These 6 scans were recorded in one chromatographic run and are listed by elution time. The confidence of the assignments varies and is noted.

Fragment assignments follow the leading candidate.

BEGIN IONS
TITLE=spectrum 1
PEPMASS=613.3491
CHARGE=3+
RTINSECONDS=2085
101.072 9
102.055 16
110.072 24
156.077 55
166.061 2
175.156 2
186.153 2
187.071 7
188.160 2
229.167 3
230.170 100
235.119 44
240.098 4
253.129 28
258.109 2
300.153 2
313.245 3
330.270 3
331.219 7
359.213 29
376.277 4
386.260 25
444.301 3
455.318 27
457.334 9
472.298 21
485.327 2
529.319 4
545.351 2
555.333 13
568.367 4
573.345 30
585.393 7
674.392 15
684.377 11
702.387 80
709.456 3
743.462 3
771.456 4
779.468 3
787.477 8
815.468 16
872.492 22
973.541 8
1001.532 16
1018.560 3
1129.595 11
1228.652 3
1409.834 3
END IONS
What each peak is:
  156.08 y1 +H
  253.13 y2 +P
  709.46 y4 +VK[TMT6plex]
  359.21 b1 +[TMT6plex]-E
  472.30 b2 +L
  573.35 b3 +T
  702.39 b4 +E
  815.47 b5 +L
  872.49 b6 +G
  1001.53 b7 +E
  1129.60 b8 +Q
  1228.65 b9 +V
  235.12 y2-H2O
  555.33 b3-H2O
  684.38 b4-H2O
  331.22 a1
  444.30 a2
  545.35 a3
  674.39 a4
  787.48 a5
  973.54 a7
  187.07 internal GE
  240.10 internal EQ-H2O
  258.11 internal EQ
  300.15 internal ELG
  455.32 internal K[TMT6plex]P
  457.33 internal VK[TMT6plex]
  585.39 internal QVK[TMT6plex]
  101.07 Q immonium
  102.06 E immonium
  110.07 H immonium
  230.17 whole tag
Candidate sequences:
#1 [TMT6plex]-ELTELGEQVK[TMT6plex]PH (0.99)
Calculated mass: 1837.0351 Da
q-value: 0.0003
Taxon: Danio rerio
Residues whose order the peaks leave open: none

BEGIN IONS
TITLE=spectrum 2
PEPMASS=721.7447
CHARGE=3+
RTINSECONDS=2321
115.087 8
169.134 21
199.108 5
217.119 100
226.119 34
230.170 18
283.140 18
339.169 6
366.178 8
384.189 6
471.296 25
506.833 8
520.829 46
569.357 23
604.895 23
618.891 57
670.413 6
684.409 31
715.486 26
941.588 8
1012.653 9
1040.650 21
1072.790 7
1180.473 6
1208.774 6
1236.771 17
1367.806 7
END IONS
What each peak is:
  217.12 y2 +PT
  715.49 b3 +[TMT6plex]-GAK[TMT6plex]
  941.59 b5 +PE
  471.30 b5++
  1040.65 b6 +V
  520.83 b6++
  569.36 b7++ +P
  1236.77 b8 +V
  618.89 b8++
  1367.81 b9 +M
  684.41 b9++
  199.11 y2-H2O
  1012.65 a6
  1208.77 a8
  226.12 internal PQ
  283.14 internal PQG
  384.19 internal PQGT
  230.17 whole tag
Candidate sequences:
#1 [TMT6plex]-GAK[TMT6plex]PEVPVMPQGTPVPT (0.90)
Calculated mass: 2162.2175 Da
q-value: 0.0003
Taxon: Danio rerio
Residues whose order the peaks leave open: G1-K3, P4-E5, P10-V15, P16-T17

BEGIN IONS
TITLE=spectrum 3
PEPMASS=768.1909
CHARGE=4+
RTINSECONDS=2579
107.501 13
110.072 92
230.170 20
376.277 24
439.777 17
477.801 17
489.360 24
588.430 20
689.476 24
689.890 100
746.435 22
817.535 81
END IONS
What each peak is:
  376.28 y1 +K[TMT6plex]
  489.36 y2 +L
  588.43 y3 +V
  689.48 y4 +T
  817.54 y6 +GA
  477.80 y7++ +H
  439.78 b4++
  689.89 b9++
  746.44 b10++ +L
  110.07 H immonium
  230.17 whole tag
Candidate sequences:
#1 [TMT6plex]-K[TMT6plex]FSGISQGDLAGSPAVAAHGATVLK[TMT6plex] (0.90)
Calculated mass: 3068.7591 Da
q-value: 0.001
Taxon: Danio rerio
Residues whose order the peaks leave open: K1-G4, I5-D9, A11-A18, G20-A21

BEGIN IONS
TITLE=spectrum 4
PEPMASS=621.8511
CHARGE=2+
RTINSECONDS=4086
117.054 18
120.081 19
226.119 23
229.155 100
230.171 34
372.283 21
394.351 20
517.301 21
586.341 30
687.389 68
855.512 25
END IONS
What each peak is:
  229.16 y2 +PL
  586.34 b4
  687.39 b5 +T
  372.28 a2
  230.17 whole tag
Candidate sequences:
#1 [TMT6plex]-GIGETPVMPL (0.70)
#2 other (0.30)

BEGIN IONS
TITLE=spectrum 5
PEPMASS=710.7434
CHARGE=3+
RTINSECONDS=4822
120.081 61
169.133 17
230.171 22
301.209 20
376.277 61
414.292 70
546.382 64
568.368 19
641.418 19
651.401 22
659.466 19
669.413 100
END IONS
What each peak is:
  376.28 y1 +K[TMT6plex]
  546.38 y3 +GL
  659.47 y4 +L
  301.21 b1 +[TMT6plex]-A
  414.29 b2 +L
  568.37 b4 +PG
  669.41 b5 +T
  651.40 b5-H2O
  641.42 a5
  120.08 F immonium
  230.17 whole tag
Candidate sequences:
#1 [TMT6plex]-ALPGTPVFSAGDELGLK[TMT6plex] (0.90)
Calculated mass: 2129.2138 Da
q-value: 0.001
Taxon: Danio rerio
Residues whose order the peaks leave open: P3-G4, P6-E13, G15-L16

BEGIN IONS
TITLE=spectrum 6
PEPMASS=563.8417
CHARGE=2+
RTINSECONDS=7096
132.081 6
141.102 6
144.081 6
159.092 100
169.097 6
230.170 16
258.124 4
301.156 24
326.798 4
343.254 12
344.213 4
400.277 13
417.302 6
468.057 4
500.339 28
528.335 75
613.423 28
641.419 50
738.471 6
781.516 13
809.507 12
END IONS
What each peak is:
  343.25 b1 +[TMT6plex]-L
  400.28 b2 +G
  528.34 b3 +Q
  641.42 b4 +L
  738.47 b5 +P
  809.51 b6 +A
  500.34 a3
  613.42 a4
  781.52 a6
  141.10 internal PA-CO
  169.10 internal PA
  258.12 internal AW
  159.09 W immonium
  230.17 whole tag
Candidate sequences:
#1 [TMT6plex]-LGQLPAWL (0.99)
Calculated mass: 1125.6749 Da
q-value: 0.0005
Taxon: Danio rerio
Residues whose order the peaks leave open: W7-L8

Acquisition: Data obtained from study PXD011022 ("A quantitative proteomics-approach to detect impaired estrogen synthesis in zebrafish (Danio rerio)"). The specimen is from Danio rerio. Recorded for this sample: material: liver; time: 21 days exposure. The digesting enzyme was trypsin. Spectra were acquired on Q Exactive.